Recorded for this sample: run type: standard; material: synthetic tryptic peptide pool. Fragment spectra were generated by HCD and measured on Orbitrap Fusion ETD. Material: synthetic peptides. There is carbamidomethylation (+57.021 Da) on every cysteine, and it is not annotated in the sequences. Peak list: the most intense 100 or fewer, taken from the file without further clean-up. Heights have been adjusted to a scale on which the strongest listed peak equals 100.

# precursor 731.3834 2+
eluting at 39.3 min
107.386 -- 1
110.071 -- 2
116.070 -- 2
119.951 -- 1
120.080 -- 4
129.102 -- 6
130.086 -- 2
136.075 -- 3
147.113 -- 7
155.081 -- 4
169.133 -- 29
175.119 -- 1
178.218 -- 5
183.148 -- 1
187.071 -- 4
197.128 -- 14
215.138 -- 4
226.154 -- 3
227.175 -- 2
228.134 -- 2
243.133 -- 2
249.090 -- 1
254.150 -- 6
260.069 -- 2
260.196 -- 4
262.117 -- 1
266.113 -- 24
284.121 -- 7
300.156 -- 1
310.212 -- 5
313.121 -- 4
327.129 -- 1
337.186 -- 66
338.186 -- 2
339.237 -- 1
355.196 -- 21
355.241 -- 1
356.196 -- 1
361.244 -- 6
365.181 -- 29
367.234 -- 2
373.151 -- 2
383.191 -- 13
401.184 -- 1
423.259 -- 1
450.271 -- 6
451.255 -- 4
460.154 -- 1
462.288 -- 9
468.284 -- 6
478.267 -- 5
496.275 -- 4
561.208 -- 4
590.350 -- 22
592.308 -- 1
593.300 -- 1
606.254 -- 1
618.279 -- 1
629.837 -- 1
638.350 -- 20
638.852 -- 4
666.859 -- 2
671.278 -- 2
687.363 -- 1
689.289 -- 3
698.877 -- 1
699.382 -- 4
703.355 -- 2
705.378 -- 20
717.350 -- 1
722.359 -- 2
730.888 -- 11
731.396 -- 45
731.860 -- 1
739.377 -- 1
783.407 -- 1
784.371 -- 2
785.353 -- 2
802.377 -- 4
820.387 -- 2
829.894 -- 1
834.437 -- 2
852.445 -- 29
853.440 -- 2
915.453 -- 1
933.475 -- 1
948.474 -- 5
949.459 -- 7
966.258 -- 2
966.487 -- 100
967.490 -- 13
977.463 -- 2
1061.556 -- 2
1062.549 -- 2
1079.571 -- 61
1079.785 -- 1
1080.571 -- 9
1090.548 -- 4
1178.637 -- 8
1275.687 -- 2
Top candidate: EGPVINFDGATTLK
P(correct): 99%
Cleavages seen: 12 of 13 | Observed mass: 1460.752 Da | Stretches of unproven order: G9-A10
Explained peaks: 120.080 (immonium F), 129.102 (y1-H2O), 130.086 (y1-NH3), 147.113 (y1), 155.081 (internal GP), 169.133 (internal PV-CO), 187.071 (b2), 197.128 (internal PV), 215.138 (internal TL), 228.134 (internal IN), 254.150 (internal GPV), 260.196 (y2), 262.117 (internal NF), 266.113 (b3-H2O), 284.121 (b3), 310.212 (internal PVI), 355.196 (a4), 356.196 (a4 isotope), 361.244 (y3), 365.181 (b4-H2O), 367.234 (internal GPVI), 383.191 (b4), 462.288 (y4), 468.284 (a5), 478.267 (b5-H2O), 496.275 (b5), 590.350 (y6), 592.308 (b6-H2O), 629.837 (y12-NH3^2), 638.350 (y12^2), 638.852 (y12^2 isotope), 666.859 (y13^2), 687.363 (y7-H2O), 705.378 (y7), 739.377 (b7-H2O), 834.437 (y8-H2O), 852.445 (y8), 853.440 (y8 isotope), 948.474 (y9-H2O), 949.459 (y9-NH3), 966.487 (y9), 967.490 (y9 isotope), 1061.556 (y10-H2O), 1062.549 (y10-NH3), 1079.571 (y10), 1080.571 (y10 isotope), 1178.637 (y11), 1275.687 (y12)